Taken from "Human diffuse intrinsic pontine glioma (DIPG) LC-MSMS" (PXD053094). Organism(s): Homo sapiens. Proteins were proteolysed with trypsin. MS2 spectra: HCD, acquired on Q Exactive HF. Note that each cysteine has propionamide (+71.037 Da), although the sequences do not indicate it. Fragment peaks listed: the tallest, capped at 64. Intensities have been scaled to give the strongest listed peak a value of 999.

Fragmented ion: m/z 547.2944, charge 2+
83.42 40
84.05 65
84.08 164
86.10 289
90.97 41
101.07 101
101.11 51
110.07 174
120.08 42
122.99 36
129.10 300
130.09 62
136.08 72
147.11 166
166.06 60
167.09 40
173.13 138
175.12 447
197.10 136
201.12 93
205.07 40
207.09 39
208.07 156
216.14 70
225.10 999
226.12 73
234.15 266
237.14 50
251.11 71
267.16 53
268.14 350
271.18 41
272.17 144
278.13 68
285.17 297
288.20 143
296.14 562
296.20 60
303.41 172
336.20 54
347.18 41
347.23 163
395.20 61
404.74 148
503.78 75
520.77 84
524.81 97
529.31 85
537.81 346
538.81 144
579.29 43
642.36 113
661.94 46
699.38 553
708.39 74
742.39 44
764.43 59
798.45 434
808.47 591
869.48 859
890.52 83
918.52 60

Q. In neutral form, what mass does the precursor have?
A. 1092.574 Da, which is the difference m/z − 1.00728 multiplied by 2.

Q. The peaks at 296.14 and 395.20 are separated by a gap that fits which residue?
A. Difference 99.06, in line with valine (V) (residue mass 99.07).

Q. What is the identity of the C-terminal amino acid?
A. Arginine, symbol R.

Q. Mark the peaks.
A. 175.12 -> y(1), 288.20 -> y(2), 642.36 -> y(5), 699.38 -> y(6), 798.45 -> y(7), 869.48 -> y(8), 503.78 -> y(9)^2, 225.10 -> b(2), 296.14 -> b(3), 395.20 -> b(4), 271.18 -> y(2)-17, 207.09 -> b(2)-18, 278.13 -> b(3)-18, 197.10 -> a(2), 268.14 -> a(3), 226.12 -> int. PQ, 84.05 -> imm. E-18, 86.10 -> imm. L/I, 101.07 -> imm. Q, 110.07 -> imm. H

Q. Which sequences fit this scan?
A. {"SHAVGPQEIR": "99%"}